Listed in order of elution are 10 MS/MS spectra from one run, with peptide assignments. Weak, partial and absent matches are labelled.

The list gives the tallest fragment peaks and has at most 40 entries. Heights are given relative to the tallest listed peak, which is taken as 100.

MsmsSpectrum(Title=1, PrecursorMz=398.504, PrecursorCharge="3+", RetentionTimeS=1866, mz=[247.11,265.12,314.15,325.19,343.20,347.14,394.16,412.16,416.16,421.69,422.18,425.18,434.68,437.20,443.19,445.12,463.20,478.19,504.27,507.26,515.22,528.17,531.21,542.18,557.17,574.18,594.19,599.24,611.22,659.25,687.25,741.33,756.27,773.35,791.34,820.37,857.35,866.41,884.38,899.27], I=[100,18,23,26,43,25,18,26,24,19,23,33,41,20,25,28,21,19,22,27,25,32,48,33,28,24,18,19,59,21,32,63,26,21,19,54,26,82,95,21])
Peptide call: no peptide assigned
Measured neutral mass: 1192.490 Da

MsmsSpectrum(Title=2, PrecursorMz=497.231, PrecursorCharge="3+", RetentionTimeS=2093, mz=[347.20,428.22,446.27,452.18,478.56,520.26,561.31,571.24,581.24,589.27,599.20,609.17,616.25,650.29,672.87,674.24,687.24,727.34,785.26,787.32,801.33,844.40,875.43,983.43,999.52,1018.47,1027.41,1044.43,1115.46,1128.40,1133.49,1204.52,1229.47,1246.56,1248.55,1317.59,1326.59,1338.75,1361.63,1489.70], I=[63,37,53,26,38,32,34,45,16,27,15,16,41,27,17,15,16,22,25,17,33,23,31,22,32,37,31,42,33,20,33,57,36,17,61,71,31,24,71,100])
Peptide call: GALADYEGKDVATR with an aluminium ion in place of three protons (+23.958 Da); the site is not settled
Confidence in the match: 90%
Measured neutral mass: 1488.671 Da
Identified fragments:
- 1489.70: precursor
- 1361.63: y12
- 347.20: y3
- 1248.55: y11
- 446.27: y4
- 1044.43: b10
- 428.22: b5
- 561.31: y5
- 1027.41: b10-17
- 589.27: y10^2+

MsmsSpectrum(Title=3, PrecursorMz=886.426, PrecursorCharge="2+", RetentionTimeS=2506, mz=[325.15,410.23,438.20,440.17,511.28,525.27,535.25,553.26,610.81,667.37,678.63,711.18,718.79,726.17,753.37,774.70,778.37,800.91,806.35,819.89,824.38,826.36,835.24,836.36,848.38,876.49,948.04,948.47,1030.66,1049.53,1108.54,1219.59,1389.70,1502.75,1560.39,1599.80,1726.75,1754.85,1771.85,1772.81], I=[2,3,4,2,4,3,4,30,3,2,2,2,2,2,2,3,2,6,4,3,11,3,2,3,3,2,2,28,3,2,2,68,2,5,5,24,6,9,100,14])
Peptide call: DGPP(+15.99)GLP(+15.99)GTP(+15.99)GPP(+15.99)GPP(+15.99)GPK
Confidence in the match: 30%
Alternatives: anything else (70%)
Measured neutral mass: 1770.837 Da
Identified fragments:
- 1771.85: precursor
- 1219.59: y13
- 553.26: b6
- 948.47: y10
- 1599.80: y17
- 824.38: b9
- 1502.75: y16
- 806.35: b9-18
- 438.20: int(P(+15.99)GPP(+15.99)G)
- 511.28: y5
- 535.25: b6-18
- 525.27: y11^2+
- 1389.70: y15
- 440.17: b5
- 1049.53: y11

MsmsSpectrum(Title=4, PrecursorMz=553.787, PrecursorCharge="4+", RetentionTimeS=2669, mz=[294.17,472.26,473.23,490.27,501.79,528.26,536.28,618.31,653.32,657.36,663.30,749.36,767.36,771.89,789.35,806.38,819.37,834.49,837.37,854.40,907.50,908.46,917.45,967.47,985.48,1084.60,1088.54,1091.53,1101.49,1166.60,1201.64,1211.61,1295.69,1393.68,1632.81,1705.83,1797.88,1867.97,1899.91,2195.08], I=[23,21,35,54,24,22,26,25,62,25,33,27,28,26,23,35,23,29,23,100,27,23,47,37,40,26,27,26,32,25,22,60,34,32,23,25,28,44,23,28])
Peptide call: QSLPHENKPLTLSNYQTNK
Confidence in the match: 90%
Calculated monoisotopic mass: 2211.1284 Da; Bond coverage: 6 of 18; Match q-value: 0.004; Measured neutral mass: 2211.119 Da; Termini: one end was not made by the enzyme
Identified fragments:
- 854.40: y7
- 653.32: y5
- 490.27: y4
- 917.45: b8-17
- 967.47: y8
- 473.23: y4-17
- 806.38: b7
- 767.36: y6
- 749.36: y6-18
- 771.89: b14-17^2+
- 1705.83: b15-17
- 1632.81: y14-17
- 837.37: y7-17
- 789.35: b7-17

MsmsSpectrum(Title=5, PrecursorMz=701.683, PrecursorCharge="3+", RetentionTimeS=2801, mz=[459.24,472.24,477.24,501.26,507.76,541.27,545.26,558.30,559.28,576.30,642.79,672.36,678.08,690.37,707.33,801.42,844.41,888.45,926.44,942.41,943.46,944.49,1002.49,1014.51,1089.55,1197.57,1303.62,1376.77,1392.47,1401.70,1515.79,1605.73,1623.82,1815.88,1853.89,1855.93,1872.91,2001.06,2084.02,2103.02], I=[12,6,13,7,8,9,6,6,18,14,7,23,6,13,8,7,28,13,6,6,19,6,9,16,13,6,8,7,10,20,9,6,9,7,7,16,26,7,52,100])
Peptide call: unknown
Measured neutral mass: 2102.027 Da

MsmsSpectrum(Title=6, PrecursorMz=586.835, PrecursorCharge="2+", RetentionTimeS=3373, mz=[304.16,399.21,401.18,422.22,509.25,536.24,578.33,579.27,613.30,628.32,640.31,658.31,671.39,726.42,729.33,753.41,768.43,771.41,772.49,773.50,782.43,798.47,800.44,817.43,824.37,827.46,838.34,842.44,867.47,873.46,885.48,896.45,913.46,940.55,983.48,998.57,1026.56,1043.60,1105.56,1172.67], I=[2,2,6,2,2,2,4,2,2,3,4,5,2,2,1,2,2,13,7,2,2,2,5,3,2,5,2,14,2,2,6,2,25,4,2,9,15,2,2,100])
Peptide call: ERN(+0.98)GLSLAALK
Confidence in the match: 90%
Calculated monoisotopic mass: 1171.6561 Da; Bond coverage: 6 of 10; Measured neutral mass: 1171.655 Da
Identified fragments:
- 1172.67: precursor
- 913.46: b9
- 1026.56: b10
- 842.44: b8
- 771.41: b7
- 772.49: y8
- 401.18: b3
- 885.48: a9
- 658.31: b6
- 640.31: b6-18
- 578.33: precursor-17^2+
- 896.45: b9-17

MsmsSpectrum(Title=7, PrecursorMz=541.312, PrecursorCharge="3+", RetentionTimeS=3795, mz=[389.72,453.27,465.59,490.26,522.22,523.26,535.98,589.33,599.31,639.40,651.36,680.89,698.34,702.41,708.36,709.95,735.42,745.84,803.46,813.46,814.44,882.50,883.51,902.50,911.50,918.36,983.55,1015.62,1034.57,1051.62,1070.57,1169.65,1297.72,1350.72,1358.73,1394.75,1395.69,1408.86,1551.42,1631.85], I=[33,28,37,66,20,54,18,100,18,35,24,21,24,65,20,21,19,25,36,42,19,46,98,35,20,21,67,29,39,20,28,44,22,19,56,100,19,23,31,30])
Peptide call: KVPQVST(-18.01)PTLVEVSR
Confidence in the match: 50%
Alternatives: KVPQVS(-18.01)TPTLVEVSR (15%); KVPQVSTPT(-18.01)LVEVSR (10%); anything else (25%)
The doubt is over which residue is modified.
Measured neutral mass: 1620.914 Da
Identified fragments, assuming the first:
- 1394.75: y13
- 589.33: y5
- 983.55: y9
- 490.26: y4
- 702.41: y6
- 882.50: y8-18
- 1169.65: y11
- 465.59: y13^3+
- 803.46: y7
- 902.50: b9-18
- 453.27: b4
- 1070.57: y10
- 1297.72: y12
- 680.89: b13^2+

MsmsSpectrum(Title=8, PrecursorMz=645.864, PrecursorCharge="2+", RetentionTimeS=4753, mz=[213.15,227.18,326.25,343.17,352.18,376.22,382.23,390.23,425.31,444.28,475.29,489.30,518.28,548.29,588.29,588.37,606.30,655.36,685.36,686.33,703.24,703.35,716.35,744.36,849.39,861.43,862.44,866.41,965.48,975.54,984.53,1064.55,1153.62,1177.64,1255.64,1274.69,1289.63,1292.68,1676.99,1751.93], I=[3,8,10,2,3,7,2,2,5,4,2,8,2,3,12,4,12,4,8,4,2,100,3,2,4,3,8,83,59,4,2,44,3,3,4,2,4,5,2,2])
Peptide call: LLVVYPW(+15.99)TQR
Confidence in the match: 70%
Alternatives: anything else (30%)
Measured neutral mass: 1289.713 Da
Identified fragments:
- 703.35: y5
- 866.41: y6
- 965.48: y7
- 1064.55: y8
- 606.30: y4
- 588.29: y4-18
- 326.25: b3
- 227.18: b2
- 425.31: b4
- 849.39: y6-17
- 686.33: y5-17
- 588.37: b5
- 1177.64: y9
- 352.18: y5^2+
- 343.17: y5-18^2+
- 475.29: int(LVVY)

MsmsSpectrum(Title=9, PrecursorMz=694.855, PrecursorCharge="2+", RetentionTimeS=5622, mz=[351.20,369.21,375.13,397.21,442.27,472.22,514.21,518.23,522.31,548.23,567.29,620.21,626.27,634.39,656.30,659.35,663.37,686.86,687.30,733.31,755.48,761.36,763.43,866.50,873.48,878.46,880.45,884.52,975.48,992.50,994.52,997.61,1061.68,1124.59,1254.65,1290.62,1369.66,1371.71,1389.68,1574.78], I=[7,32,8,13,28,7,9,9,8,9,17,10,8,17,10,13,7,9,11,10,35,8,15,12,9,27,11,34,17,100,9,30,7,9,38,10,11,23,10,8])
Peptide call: VD(-18.01)SLNDEINFLK
Confidence in the match: 20%
Alternatives: VDS(-18.01)LNDEINFLK (20%); anything else (60%)
The doubt is over which residue is modified.
Measured neutral mass: 1387.695 Da
Identified fragments, assuming the first:
- 992.50: y8
- 369.21: a4
- 878.46: y7
- 634.39: y5
- 975.48: y8-17
- 763.43: y6
- 397.21: b4
- 626.27: b6

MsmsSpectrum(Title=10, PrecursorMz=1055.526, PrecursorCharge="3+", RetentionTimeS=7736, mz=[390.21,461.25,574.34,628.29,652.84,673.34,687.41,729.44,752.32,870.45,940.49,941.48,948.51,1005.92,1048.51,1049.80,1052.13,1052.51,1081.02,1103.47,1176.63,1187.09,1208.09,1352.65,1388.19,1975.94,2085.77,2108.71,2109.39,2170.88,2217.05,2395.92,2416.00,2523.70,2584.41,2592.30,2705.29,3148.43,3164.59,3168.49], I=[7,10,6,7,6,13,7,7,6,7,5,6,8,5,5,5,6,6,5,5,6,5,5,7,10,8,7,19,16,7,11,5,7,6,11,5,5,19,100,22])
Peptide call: none found
Measured neutral mass: 3163.556 Da

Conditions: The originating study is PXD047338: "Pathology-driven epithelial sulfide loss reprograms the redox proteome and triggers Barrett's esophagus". The sample was sourced from Homo sapiens. Sample conditions: material: esophageal biopsy. Enzyme: trypsin. MS used: timsTOF Pro 2.